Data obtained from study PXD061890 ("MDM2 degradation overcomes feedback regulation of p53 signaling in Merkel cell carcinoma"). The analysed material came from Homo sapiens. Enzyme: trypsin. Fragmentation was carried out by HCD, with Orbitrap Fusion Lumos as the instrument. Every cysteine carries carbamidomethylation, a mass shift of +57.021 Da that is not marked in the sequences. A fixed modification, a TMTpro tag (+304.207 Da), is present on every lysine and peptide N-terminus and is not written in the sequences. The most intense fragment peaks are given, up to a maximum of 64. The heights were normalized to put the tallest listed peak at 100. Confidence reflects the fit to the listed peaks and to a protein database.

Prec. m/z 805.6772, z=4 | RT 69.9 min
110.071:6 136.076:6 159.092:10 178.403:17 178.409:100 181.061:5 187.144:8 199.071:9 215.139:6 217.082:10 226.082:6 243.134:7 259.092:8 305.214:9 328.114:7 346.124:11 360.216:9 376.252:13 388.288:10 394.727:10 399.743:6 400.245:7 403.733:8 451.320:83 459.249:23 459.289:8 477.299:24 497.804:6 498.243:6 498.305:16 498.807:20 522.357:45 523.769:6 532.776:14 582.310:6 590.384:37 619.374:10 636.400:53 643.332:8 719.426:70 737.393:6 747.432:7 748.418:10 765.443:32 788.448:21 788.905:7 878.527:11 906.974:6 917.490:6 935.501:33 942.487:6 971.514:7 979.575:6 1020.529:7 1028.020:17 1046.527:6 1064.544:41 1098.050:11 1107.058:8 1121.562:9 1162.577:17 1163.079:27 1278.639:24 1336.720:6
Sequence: ATLESEEVDLNAGLHGNWTLENAK - secure
Error: +2.9 ppm; Intensity explained: 68%; Bond coverage: 16 of 23; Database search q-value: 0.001; Specificity: one end was not made by the enzyme; Order not fixed by the main ion series: S5-E6, V8-D9, L10-L14, G16-N17
Matched peaks: 110.071 (imm H); 159.092 (imm W); 187.144 (TL-CO internal); 199.071 (ES-H2O internal); 215.139 (TL internal); 217.082 (ES internal); 243.134 (LE internal); 259.092 (EE internal); 305.214 (intact tag); 328.114 (ESE-H2O internal); 346.124 (ESE internal); 376.252 (b1); 451.320 (y1); 459.289 (b2-H2O); 477.299 (b2); 522.357 (y2); 590.384 (b3); 619.374 (y3-NH3); 636.400 (y3); 719.426 (b4); 737.393 (y10^2+); 747.432 (y4-H2O); 748.418 (y4-NH3); 765.443 (y4); 788.448 (b5-H2O); 878.527 (y5); 917.490 (b6-H2O); 935.501 (b6); 942.487 (b15^2+); 979.575 (y6); 1020.529 (y16-NH3^2+); 1028.020 (b17^2+); 1046.527 (b7-H2O); 1064.544 (b7); 1162.577 (b19-H2O^2+); 1163.079 (b19-NH3^2+); 1278.639 (b9); 1336.720 (y9)